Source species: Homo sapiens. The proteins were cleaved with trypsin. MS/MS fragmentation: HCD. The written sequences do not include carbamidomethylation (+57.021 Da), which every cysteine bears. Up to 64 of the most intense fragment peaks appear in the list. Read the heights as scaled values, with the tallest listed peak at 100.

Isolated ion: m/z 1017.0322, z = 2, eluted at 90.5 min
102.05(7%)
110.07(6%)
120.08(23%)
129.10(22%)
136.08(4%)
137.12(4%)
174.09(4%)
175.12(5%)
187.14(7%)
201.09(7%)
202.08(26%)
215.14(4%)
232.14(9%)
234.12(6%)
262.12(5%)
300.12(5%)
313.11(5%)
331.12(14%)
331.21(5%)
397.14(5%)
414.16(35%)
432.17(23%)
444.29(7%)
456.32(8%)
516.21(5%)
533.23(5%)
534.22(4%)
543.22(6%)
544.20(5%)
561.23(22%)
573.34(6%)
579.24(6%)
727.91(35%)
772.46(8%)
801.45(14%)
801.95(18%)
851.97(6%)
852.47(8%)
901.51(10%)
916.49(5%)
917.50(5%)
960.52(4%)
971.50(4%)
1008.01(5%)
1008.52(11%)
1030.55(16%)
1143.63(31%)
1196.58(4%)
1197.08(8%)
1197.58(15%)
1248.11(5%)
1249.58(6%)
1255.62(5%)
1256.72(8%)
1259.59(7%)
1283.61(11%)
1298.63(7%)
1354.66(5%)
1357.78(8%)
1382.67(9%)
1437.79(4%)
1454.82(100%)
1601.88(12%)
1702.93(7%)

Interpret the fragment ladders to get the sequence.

Precursor neutral mass is 2032.050 Da (m/z 1017.0322, charge state 2+).

With water plus a proton (19.018) as the starting point, the y ladder from the C-terminus reads:
y1 175.12: +156.10 = R
y2 232.14: +57.02 = G
y3 331.21: +99.07 = V
y4 444.29: +113.08 = L/I
y5 573.34: +129.05 = E
y7 772.46: +199.12 = a gap that fits A + K (order open)
y8 901.51: +129.05 = E
y9 1030.55: +129.04 = E
y10 1143.63: +113.08 = L/I
y11 1256.72: +113.09 = L/I
y13 1454.82: +198.10 = a gap that fits P + T (order open)
y14 1601.88: +147.06 = F
y15 1702.93: +101.05 = T
Remainder from the last y ion to MH+: 330.13 = an unassigned stretch

b ladder, starting at 1.007 for a proton, read from the N-terminus:
b2 202.08: +201.07 = a gap that fits N + S (order open)
b3 331.12: +129.04 = E
b4 432.17: +101.05 = T
b5 579.24: +147.07 = F

These steps get as far as [201.07]ETF[198.10]LLEE[199.12]ELVGR, leaving the gaps open. Mass does not tell L from I, so L stands for either.

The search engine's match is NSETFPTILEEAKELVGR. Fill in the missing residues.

- NS: calculated 201.075, observed 201.07
- PT: calculated 198.100, observed 198.10
- AK: calculated 199.132, observed 199.12
Peptide mass: 2032.048 Da (calculated).

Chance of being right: 0.99
Peak assignments:
y13	1454.82
y13^2	727.91
b4-H2O	414.16
y10	1143.63
b2	202.08
imm(F)	120.08
b4	432.17
b5-H2O	561.23
y14^2 isotope	801.95
y9	1030.55
b3	331.12
y14^2	801.45
y14	1601.88
prec-NH3^2	1008.52
y8	901.51
y2	232.14
y11	1256.72
y7	772.46
y15^2 isotope	852.47
int(TI-CO)	187.14
y4	444.29
y15	1702.93
imm(E)	102.05
int(EA)	201.09
y15^2	851.97
b5	579.24
y5	573.34
b3-H2O	313.11
y1	175.12
y3	331.21
y16^2	916.49
a2	174.09
y13-NH3	1437.79
int(TI)	215.14